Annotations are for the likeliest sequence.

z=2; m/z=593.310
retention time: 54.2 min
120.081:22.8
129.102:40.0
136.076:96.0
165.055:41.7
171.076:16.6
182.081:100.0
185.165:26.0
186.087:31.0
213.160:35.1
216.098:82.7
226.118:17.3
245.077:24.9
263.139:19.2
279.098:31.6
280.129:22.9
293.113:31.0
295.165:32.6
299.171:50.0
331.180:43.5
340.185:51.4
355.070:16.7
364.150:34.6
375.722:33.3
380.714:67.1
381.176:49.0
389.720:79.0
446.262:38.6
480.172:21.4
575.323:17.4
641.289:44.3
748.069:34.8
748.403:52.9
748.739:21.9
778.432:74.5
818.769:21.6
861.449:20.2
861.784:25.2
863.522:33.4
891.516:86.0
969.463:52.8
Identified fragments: 969.463 is b11
Best match: LSGAPQASAADVV
Confidence: 60%
Lower-ranked matches: none in contention
Precursor neutral mass: 1184.605 Da

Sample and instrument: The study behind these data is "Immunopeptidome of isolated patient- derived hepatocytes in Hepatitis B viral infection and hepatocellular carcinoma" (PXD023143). Organism of origin: Homo sapiens. Sample conditions: extract: HLA-I bound peptides (immunoprecipitation). These peptides were analyzed without prior protease digestion. Instrument = Orbitrap Fusion Lumos; fragmentation = HCD.